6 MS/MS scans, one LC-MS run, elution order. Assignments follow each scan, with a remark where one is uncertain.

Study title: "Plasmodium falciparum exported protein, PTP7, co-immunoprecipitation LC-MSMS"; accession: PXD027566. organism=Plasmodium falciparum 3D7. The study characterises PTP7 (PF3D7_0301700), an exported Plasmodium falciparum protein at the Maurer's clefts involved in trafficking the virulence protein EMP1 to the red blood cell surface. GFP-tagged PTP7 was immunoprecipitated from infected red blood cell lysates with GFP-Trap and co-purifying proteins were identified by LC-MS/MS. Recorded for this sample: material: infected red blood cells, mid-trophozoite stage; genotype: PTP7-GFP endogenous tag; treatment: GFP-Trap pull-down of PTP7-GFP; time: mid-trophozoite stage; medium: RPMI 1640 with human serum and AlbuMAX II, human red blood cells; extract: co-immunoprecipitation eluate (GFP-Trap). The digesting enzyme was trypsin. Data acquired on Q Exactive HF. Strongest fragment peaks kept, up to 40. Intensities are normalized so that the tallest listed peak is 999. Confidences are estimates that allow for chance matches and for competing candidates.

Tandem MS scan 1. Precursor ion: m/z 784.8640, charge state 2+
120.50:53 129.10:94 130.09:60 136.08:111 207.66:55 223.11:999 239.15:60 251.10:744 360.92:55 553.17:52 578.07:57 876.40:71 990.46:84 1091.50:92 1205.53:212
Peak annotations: 129.10: y1-H2O; 130.09: y1-NH3; 136.08: imm(Y); 223.11: a2; 251.10: b2; 876.40: y7; 990.46: y8; 1091.50: y9; 1205.53: y10
Interpretation: SYINTNDDENQKK (0.90)
Modified residues: none
Matched intensity: 88%
Cleavages seen: 5 of 12
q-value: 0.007

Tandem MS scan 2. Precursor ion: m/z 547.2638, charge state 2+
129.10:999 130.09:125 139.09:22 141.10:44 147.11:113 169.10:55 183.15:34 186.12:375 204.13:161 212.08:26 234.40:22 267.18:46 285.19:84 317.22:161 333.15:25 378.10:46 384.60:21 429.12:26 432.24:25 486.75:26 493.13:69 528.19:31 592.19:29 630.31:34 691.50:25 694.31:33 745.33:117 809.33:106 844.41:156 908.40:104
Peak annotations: 129.10: y1-H2O; 130.09: y1-NH3; 147.11: y1; 169.10: b2-NH3; 186.12: b2; 204.13: y2; 267.18: b3-H2O; 285.19: b3; 317.22: y3; 378.10: DDM(+15.99) internal; 432.24: y4; 493.13: DDM(+15.99)D internal; 630.31: y6-CH4SO; 694.31: y6; 745.33: y7-CH4SO; 809.33: y7; 844.41: y8-CH4SO; 908.40: y8
Interpretation: GKVDDM(+15.99)DIGK (0.99)
Modified residues: oxidation on M6
Matched intensity: 89%
Cleavages seen: 7 of 9
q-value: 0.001

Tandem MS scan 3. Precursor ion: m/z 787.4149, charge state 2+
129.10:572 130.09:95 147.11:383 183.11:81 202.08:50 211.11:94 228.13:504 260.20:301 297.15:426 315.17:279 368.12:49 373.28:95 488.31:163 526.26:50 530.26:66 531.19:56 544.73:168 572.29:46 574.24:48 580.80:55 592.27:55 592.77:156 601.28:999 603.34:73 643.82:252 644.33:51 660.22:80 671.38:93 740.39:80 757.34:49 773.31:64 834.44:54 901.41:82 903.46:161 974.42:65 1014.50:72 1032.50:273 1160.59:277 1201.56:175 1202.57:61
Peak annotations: 129.10: y1-H2O; 130.09: y1-NH3; 147.11: y1; 202.08: NS internal; 211.11: b2-NH3; 228.13: b2; 260.20: y2; 297.15: b3-H2O; 315.17: b3; 368.12: HDD internal; 373.28: y3; 488.31: y4; 531.19: YHDD internal; 572.29: y9-NH3++; 580.80: y9++; 592.27: b10-H2O++; 592.77: b10-NH3++; 601.28: b10++; 603.34: y5; 671.38: b6; 740.39: y6; 834.44: b7; 903.46: y7; 1014.50: y8-H2O; 1032.50: y8; 1160.59: y9; 1201.56: b10
Interpretation: INSVKEYHDDIIK (0.99)
Modified residues: none
Matched intensity: 83%
Cleavages seen: 11 of 12
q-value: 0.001

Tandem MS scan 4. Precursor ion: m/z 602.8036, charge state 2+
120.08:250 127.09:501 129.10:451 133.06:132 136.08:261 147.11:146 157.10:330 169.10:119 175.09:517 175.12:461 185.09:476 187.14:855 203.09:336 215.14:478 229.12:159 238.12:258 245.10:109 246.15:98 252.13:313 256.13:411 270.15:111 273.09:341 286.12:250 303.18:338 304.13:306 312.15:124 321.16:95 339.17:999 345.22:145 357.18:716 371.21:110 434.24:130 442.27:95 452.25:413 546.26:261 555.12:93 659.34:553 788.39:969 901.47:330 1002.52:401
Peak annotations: 175.09: a2; 175.12: y1; 203.09: b2; 286.12: b3-H2O; 303.18: y2; 304.13: b3; 339.17: EIN-H2O internal; 357.18: EIN internal; 546.26: b5; 659.34: b6; 788.39: y6; 901.47: y7; 1002.52: y8
Interpretation: AMTIEINEQR (0.99)
Modified residues: none
Matched intensity: 48%
Cleavages seen: 7 of 9
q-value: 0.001

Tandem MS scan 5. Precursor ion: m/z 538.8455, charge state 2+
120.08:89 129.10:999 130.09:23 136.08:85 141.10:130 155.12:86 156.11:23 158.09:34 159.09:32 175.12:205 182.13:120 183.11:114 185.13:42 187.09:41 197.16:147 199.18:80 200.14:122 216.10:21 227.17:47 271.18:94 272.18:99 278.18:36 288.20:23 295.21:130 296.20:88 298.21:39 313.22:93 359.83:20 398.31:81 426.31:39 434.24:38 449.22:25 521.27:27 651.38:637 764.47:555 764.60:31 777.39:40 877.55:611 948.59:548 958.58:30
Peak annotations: 136.08: imm(Y); 158.09: y1-NH3; 175.12: y1; 182.13: b2-H2O; 183.11: b2-NH3; 185.13: AL internal; 199.18: LI-CO internal; 200.14: b2; 227.17: LI internal; 271.18: y2-NH3; 288.20: y2; 295.21: b3-H2O; 296.20: b3-NH3; 298.21: ALI internal; 313.22: b3; 398.31: a4; 426.31: b4; 434.24: y3-NH3; 521.27: y4-NH3; 651.38: y5; 764.47: y6; 877.55: y7; 948.59: y8
Interpretation: KALILSYIR (0.99)
Modified residues: none
Matched intensity: 67%
Cleavages seen: 6 of 8
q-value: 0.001

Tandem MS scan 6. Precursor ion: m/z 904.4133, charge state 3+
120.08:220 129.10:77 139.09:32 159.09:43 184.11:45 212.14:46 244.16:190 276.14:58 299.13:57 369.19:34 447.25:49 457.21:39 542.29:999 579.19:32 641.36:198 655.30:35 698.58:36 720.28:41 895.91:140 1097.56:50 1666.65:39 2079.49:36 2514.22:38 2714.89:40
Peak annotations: 120.08: imm(F); 129.10: y1-H2O; 212.14: b2-CH4SO; 244.16: y2; 276.14: b2; 299.13: PSN internal; 457.21: b4-NH3; 542.29: y5; 641.36: y6; 1097.56: y10
Interpretation: M(+15.99)KPTDGSFDSFNDGVDNNLVPSNPK (0.60)